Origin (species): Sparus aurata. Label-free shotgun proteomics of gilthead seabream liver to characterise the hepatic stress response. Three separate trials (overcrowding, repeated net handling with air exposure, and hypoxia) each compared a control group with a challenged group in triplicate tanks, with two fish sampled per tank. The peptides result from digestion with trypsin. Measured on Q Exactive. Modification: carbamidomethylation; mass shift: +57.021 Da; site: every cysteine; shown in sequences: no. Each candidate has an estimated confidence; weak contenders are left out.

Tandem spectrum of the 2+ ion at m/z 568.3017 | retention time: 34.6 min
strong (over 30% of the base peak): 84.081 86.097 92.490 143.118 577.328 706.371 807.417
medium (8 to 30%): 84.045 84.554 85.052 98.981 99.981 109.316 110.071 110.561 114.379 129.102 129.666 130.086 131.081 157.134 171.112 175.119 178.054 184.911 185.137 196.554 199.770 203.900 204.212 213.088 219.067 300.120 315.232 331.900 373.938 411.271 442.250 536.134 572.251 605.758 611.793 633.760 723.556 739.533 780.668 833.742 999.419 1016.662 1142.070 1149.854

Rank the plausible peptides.
GLGTTESTLTR
Estimated confidence: very high

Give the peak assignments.
84.045 E-H2O immonium
86.097 L/I immonium
143.118 a2
171.112 b2
175.119 y1
577.328 y5
706.371 y6
807.417 y7

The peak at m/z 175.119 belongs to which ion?
Assignment for m/z 175.119: y1, i.e. the last residue (R), charge 1+.